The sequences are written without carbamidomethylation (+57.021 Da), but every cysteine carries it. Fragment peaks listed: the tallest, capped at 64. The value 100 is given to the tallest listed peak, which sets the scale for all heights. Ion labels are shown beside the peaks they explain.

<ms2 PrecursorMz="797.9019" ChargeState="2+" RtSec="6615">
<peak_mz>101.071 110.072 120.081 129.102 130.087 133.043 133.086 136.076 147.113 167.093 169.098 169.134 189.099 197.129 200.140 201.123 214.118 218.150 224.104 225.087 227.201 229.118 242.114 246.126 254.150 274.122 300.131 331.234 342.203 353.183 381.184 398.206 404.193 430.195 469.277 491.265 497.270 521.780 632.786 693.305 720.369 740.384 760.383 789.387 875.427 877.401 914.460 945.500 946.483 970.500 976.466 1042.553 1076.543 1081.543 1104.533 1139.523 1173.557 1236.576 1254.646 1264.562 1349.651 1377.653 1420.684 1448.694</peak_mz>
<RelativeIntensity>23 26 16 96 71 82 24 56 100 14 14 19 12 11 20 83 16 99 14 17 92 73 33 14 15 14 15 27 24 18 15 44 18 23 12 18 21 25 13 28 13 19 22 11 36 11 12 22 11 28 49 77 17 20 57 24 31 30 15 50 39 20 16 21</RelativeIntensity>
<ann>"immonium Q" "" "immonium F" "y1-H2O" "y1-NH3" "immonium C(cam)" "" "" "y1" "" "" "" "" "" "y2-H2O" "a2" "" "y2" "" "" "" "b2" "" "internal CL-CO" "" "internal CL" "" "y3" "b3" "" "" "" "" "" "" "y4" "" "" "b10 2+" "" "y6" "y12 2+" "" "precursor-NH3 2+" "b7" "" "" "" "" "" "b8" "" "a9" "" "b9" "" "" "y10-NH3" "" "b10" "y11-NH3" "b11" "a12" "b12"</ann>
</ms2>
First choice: DLLFRDDTQCLAK
Estimated probability: 0.99
Next best: none
Monoisotopic mass: 1593.7821 Da
Mass error: +4.5 ppm
Share of listed intensity explained: 57%
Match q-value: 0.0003
Order not shown by the fragments: F4-D7

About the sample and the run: The material is from Canis lupus familiaris. Recorded for this sample: material: serum; extract: SCX elution 100 mM NH4HCO3. Peptides were generated by digestion with trypsin. The mass spectrometer used for acquisition was Q Exactive.